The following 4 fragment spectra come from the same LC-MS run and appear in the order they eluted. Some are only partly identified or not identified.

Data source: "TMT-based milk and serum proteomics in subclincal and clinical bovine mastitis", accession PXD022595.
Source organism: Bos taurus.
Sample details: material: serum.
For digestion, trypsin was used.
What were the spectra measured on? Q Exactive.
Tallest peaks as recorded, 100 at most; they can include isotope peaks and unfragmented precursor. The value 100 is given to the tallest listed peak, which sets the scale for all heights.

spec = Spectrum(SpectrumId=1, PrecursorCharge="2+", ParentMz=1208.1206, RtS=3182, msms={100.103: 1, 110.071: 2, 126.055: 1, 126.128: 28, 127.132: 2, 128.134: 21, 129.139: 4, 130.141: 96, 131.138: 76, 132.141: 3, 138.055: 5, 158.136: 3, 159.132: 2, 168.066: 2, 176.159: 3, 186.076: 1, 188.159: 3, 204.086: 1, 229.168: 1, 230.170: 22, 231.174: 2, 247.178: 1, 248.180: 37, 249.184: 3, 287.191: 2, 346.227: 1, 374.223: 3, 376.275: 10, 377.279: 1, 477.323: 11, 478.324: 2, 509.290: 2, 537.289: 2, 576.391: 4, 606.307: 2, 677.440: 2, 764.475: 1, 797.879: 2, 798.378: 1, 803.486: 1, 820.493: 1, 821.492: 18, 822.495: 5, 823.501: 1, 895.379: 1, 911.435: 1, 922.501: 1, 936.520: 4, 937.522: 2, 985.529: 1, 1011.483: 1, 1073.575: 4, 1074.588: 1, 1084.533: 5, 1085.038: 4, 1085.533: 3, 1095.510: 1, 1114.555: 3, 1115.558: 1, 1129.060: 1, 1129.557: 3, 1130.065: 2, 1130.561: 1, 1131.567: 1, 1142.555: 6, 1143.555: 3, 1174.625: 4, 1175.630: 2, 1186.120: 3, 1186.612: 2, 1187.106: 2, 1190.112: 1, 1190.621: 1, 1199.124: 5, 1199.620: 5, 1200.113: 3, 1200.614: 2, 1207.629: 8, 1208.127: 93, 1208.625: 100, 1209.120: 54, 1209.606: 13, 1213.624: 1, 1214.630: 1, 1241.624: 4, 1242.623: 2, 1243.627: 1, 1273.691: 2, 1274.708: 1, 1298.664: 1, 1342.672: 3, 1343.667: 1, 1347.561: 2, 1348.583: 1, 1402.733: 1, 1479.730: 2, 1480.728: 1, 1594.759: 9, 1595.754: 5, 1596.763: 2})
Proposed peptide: SK(+229.16)GSYSC(+57.02)EVTHEGSTVTK(+229.16), 55%
Measured neutral mass: 2414.227 Da
Fragment annotation:
| m/z | ion |
|---|---|
| 110.071 | immonium H |
| 126.128 | reporter |
| 127.132 | reporter |
| 128.134 | reporter |
| 129.139 | reporter |
| 130.141 | reporter |
| 131.138 | reporter |
| 132.141 | reporter iso1 |
| 230.170 | cleaved tag |
| 231.174 | cleaved tag iso1 |
| 376.275 | y1 |
| 377.279 | y1 iso1 |
| 477.323 | y2 |
| 478.324 | y2 iso1 |
| 576.391 | y3 |
| 677.440 | y4 |
| 764.475 | y5 |
| 797.879 | b12²⁺ |
| 798.378 | b12²⁺ iso1 |
| 803.486 | y6-H2O |
| 821.492 | y6 |
| 822.495 | y6 iso1 |
| 823.501 | y6 iso2 |
| 911.435 | b15-H2O²⁺ |
| 1011.483 | b17-H2O²⁺ |
| 1199.124 | p-H2O²⁺ |
| 1199.620 | p-H2O²⁺ iso1 |
| 1200.113 | p-H2O²⁺ iso2 |
| 1200.614 | p-H2O²⁺ iso3 |
| 1208.127 | p²⁺ |
| 1208.625 | p²⁺ iso1 |
| 1209.120 | p²⁺ iso2 |
| 1594.759 | b12 |
| 1595.754 | b12 iso1 |
| 1596.763 | b12 iso2 |

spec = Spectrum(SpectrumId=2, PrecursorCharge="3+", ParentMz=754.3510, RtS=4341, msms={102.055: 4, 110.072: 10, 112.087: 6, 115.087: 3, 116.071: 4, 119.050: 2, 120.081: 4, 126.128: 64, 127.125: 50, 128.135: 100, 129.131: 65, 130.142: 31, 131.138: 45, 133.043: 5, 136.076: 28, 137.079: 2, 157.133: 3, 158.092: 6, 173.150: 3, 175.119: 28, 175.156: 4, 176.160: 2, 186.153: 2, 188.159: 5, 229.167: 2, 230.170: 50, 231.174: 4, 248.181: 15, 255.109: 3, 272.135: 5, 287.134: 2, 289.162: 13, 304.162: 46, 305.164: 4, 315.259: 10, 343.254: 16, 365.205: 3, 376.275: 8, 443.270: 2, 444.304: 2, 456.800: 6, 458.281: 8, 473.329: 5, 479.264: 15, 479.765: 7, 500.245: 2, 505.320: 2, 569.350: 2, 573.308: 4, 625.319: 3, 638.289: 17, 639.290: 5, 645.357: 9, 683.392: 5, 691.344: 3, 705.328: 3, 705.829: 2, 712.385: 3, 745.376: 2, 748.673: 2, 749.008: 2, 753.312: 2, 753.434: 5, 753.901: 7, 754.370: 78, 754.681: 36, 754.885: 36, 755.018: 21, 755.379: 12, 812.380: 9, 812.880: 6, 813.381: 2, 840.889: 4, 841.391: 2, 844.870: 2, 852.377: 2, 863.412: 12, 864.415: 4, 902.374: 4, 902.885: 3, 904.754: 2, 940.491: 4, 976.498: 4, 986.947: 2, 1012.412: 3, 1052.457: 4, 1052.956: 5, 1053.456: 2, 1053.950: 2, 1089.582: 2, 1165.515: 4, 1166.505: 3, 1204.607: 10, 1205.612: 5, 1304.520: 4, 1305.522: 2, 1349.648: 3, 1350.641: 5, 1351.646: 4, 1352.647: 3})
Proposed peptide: (+229.16)-LN(+0.98)DRLDYEC(+57.02)VDGYENR, 99%
Precursor mass error: +1.9 ppm; Explained intensity: 60%; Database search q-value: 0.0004; Measured neutral mass: 2260.031 Da
Fragment annotation:
| m/z | ion |
|---|---|
| 102.055 | immonium E |
| 112.087 | immonium R-NH3 |
| 126.128 | reporter |
| 127.125 | reporter |
| 128.135 | reporter |
| 129.131 | reporter |
| 130.142 | reporter |
| 131.138 | reporter |
| 133.043 | immonium C(cam) |
| 136.076 | immonium Y |
| 137.079 | immonium Y iso1 |
| 158.092 | y1-NH3 |
| 175.119 | y1 |
| 230.170 | cleaved tag |
| 231.174 | cleaved tag iso1 |
| 272.135 | y2-NH3 |
| 289.162 | y2 |
| 315.259 | a1 |
| 343.254 | b1 |
| 365.205 | b4²⁺ |
| 458.281 | b2 |
| 479.264 | b6²⁺ |
| 479.765 | b6²⁺ iso1 |
| 500.245 | internal N(+0.98)DRL |
| 573.308 | b3 |
| 625.319 | b8²⁺ |
| 638.289 | y5 |
| 639.290 | y5 iso1 |
| 705.328 | b9²⁺ |
| 705.829 | b9²⁺ iso1 |
| 712.385 | b4-NH3 |
| 748.673 | p-NH3³⁺ |
| 749.008 | p-NH3³⁺ iso1 |
| 812.380 | b11²⁺ |
| 812.880 | b11²⁺ iso1 |
| 813.381 | b11²⁺ iso2 |
| 840.889 | b12²⁺ |
| 841.391 | b12²⁺ iso1 |
| 844.870 | y13²⁺ |
| 852.377 | y7 |
| 902.374 | y14²⁺ |
| 940.491 | b6-NH3 |
| 986.947 | b14²⁺ |
| 1012.412 | y8 |
| 1304.520 | y10 |
| 1305.522 | y10 iso1 |

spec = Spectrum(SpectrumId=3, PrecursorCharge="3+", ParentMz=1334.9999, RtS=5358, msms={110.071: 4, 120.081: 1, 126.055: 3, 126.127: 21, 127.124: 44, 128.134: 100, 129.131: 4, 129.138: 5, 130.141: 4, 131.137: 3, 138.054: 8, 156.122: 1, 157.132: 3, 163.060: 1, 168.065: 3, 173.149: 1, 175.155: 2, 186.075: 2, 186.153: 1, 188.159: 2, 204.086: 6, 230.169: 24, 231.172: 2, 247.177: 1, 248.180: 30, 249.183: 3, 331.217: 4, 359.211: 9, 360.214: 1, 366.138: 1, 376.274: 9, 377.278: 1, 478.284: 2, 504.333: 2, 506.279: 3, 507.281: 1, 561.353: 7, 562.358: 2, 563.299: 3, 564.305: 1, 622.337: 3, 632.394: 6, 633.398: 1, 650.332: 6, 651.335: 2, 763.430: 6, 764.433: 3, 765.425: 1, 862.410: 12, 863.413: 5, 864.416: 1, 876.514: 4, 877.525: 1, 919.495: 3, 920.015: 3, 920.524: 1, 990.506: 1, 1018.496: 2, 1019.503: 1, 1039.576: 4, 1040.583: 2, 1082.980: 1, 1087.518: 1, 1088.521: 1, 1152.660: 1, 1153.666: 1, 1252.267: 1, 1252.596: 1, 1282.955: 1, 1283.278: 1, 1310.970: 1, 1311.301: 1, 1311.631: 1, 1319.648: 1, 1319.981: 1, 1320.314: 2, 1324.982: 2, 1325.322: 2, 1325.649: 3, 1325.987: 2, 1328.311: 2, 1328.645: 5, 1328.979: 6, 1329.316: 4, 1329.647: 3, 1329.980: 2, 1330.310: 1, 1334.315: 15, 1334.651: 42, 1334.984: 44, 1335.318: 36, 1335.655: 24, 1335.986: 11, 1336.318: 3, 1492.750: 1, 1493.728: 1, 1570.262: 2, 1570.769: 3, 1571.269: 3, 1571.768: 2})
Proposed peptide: (+229.16)-EFGSPDRVC(+57.02)LHSVDAAFTC(+57.02)P(+15.99)GSSQLYIMAGQK(+229.16), 40%
Measured neutral mass: 4001.978 Da
Fragment annotation:
| m/z | ion |
|---|---|
| 110.071 | immonium H |
| 120.081 | immonium F |
| 126.127 | reporter |
| 127.124 | reporter |
| 128.134 | reporter |
| 129.131 | reporter |
| 129.138 | reporter |
| 130.141 | reporter |
| 131.137 | reporter |
| 230.169 | cleaved tag |
| 231.172 | cleaved tag iso1 |
| 331.217 | a1 |
| 359.211 | b1 |
| 360.214 | b1 iso1 |
| 376.274 | y1 |
| 377.278 | y1 iso1 |
| 478.284 | a2 |
| 504.333 | y2 |
| 506.279 | b2 |
| 507.281 | b2 iso1 |
| 561.353 | y3 |
| 562.358 | y3 iso1 |
| 563.299 | b3 |
| 564.305 | b3 iso1 |
| 622.337 | a4 |
| 632.394 | y4 |
| 633.398 | y4 iso1 |
| 650.332 | b4 |
| 651.335 | b4 iso1 |
| 763.430 | y5 |
| 764.433 | y5 iso1 |
| 862.410 | b6 |
| 863.413 | b6 iso1 |
| 864.416 | b6 iso2 |
| 876.514 | y6 |
| 877.525 | y6 iso1 |
| 1039.576 | y7 |
| 1040.583 | y7 iso1 |
| 1152.660 | y8 |
| 1153.666 | y8 iso1 |
| 1334.984 | p³⁺ |
| 1335.318 | p³⁺ iso1 |
| 1335.655 | p³⁺ iso2 |
| 1335.986 | p³⁺ iso3 |

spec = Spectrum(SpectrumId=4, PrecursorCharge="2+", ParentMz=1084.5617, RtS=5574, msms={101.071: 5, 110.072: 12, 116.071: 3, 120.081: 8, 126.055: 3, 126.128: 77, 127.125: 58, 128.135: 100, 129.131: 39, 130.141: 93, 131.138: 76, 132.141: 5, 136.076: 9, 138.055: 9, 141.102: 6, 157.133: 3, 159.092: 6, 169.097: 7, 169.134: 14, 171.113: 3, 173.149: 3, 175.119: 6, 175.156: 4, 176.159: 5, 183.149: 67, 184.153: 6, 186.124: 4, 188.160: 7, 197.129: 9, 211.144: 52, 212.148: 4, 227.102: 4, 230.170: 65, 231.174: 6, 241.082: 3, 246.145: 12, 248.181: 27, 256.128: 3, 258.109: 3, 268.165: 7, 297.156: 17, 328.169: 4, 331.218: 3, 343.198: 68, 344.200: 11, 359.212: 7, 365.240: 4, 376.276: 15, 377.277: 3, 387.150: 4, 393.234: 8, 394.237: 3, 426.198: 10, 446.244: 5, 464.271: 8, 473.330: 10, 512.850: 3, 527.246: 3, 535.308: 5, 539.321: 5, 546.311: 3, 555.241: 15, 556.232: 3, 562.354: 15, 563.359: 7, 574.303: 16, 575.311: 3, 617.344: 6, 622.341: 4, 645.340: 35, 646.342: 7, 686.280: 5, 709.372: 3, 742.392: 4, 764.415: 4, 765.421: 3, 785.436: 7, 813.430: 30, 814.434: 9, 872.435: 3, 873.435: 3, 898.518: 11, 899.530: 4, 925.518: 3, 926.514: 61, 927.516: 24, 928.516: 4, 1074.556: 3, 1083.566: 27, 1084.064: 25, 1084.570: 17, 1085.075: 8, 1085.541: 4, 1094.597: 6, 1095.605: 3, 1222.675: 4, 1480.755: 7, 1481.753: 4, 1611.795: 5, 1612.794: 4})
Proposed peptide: (+229.16)-ESQAPALPAQEEM(+15.99)PVPLGG picked at isotope +2, 95%; or (+229.16)-ESQAPALPAQEEMP(+15.99)VPLGG picked at isotope +2, 5%
Positional isomers that this scan does not fully resolve.
Explained intensity: 64%; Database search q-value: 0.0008; Measured neutral mass: 2167.109 Da (M+2 peak)
Fragment annotation (first sequence):
| m/z | ion |
|---|---|
| 101.071 | immonium Q |
| 126.128 | reporter |
| 127.125 | reporter |
| 128.135 | reporter |
| 129.131 | reporter |
| 130.141 | reporter |
| 131.138 | reporter |
| 132.141 | reporter iso1 |
| 230.170 | cleaved tag |
| 231.174 | cleaved tag iso1 |
| 246.145 | y3 |
| 268.165 | internal PLG |
| 297.156 | internal QAP |
| 331.218 | a1 |
| 343.198 | y4 |
| 344.200 | y4 iso1 |
| 359.212 | b1 |
| 387.150 | internal QEE |
| 426.198 | internal PAQE |
| 446.244 | b2 |
| 539.321 | y6 |
| 546.311 | a3 |
| 555.241 | internal PAQEE |
| 574.303 | b3 |
| 575.311 | b3 iso1 |
| 617.344 | a4 |
| 645.340 | b4 |
| 646.342 | b4 iso1 |
| 742.392 | b5 |
| 785.436 | a6 |
| 813.430 | b6 |
| 814.434 | b6 iso1 |
| 898.518 | a7 |
| 926.514 | b7 |
| 927.516 | b7 iso1 |
| 928.516 | b7 iso2 |
| 1094.597 | b9 |
| 1095.605 | b9 iso1 |
| 1480.755 | b12 |
| 1481.753 | b12 iso1 |